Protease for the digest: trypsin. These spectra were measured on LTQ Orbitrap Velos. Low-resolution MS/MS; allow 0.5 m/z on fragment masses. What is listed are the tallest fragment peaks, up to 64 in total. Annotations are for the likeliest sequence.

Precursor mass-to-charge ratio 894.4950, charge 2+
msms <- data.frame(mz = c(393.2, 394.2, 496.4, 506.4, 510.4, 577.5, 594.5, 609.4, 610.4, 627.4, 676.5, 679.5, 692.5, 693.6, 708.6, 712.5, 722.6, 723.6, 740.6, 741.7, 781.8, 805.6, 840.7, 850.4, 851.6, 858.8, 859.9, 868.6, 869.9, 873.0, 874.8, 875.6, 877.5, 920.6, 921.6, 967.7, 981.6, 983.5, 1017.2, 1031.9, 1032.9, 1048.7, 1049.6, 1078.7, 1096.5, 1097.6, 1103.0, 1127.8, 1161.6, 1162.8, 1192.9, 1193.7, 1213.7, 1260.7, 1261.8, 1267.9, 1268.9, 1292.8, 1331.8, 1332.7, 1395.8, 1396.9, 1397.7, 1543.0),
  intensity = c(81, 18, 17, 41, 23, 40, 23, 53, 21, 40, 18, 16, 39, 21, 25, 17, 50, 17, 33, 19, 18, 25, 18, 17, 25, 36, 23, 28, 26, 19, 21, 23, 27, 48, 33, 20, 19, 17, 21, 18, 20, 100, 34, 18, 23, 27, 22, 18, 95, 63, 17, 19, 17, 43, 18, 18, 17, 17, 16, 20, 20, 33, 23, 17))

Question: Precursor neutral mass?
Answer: 1786.975 Da. Working: subtract the proton mass 1.00728 from the m/z, then multiply by 2.

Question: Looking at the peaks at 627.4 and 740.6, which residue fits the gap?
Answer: The gap equals 113.2 and corresponds to leucine or isoleucine (L/I), which has a residue mass of 113.1.

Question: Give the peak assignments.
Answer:
mz,ion
393.2,y3
394.2,y3 isotope
506.4,y4
510.4,b5-H2O
577.5,y5
609.4,b6-H2O
610.4,b6-H2O isotope
627.4,b6
692.5,y6
693.6,y6 isotope
712.5,a7
722.6,b7-H2O
723.6,b7-H2O isotope
740.6,b7
741.7,b7 isotope
805.6,y7
851.6,b8-NH3
868.6,b8
920.6,y8
921.6,y8 isotope
1048.7,y9
1049.6,y9 isotope
1078.7,b10-H2O
1161.6,y10
1162.8,y10 isotope
1193.7,b11-H2O
1260.7,y11
1261.8,y11 isotope
1331.8,y12
1395.8,b13
1543.0,b14

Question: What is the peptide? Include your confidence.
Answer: ETILAVLQDLDALFAR (secure, 99%)

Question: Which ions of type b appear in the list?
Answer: b6, b7, b8, b13 and b14.

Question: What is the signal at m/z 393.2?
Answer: The ion observed at m/z 393.2 is y3. It represents the last 3 residues (FAR), charge 1+.

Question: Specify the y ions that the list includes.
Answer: y3, y4, y5, y6, y7, y8, y9, y10, y11 and y12.